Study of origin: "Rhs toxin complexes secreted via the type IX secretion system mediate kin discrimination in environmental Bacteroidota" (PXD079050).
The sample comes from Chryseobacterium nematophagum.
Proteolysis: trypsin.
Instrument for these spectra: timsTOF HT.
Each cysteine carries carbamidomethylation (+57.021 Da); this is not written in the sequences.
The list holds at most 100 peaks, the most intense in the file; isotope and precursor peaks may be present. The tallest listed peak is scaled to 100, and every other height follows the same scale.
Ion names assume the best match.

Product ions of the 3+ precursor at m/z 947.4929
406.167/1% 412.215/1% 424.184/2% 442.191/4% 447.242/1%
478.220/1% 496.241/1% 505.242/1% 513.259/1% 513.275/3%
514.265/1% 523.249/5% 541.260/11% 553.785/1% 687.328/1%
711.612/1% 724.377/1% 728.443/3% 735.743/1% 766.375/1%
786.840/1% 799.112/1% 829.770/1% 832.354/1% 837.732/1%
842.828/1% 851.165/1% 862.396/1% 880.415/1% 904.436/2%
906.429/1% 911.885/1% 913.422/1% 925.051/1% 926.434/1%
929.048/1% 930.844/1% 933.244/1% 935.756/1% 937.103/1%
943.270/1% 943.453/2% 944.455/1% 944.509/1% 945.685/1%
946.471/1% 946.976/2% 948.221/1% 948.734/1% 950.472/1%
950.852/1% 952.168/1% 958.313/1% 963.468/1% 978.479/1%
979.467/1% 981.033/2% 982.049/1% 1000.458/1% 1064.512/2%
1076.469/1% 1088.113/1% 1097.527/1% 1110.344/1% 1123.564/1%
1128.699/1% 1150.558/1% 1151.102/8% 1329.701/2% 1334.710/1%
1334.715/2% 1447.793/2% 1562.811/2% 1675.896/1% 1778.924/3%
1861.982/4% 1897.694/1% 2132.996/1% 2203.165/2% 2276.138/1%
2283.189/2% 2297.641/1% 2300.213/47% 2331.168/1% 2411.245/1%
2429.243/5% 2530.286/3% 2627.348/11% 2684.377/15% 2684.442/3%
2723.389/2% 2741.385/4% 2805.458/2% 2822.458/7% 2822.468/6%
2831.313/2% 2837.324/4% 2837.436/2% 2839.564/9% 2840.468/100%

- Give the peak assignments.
  y6 at 728.443 | y11 at 1334.715 | y12 at 1447.793 | y13 at 1562.811 | y14 at 1675.896 | y15 at 1861.982 | y16++ at 981.033 | y18 at 2203.165 | y19 at 2300.213 | y20 at 2429.243 | y21 at 2530.286 | y22 at 2627.348 | y23 at 2684.377 | y24 at 2741.385 | b5 at 412.215 | b6 at 541.260 | b9 at 880.415 | b10 at 979.467 | y19-NH3 at 2283.189 | y20-H2O at 2411.245 | y24-H2O at 2723.389 | b6-H2O at 523.249 | b9-H2O at 862.396 | prec at 2840.468 | TEPN internal at 442.191 | VWID internal at 514.265

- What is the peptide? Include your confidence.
  1. VGGPTEPNQVWIDLSDFEKPTINKR (secure)

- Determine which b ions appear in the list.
  b5, b6, b9 and b10.

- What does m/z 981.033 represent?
  m/z 981.033 corresponds to y16++, i.e. the last 16 residues (VWIDLSDFEKPTINKR), charge 2+.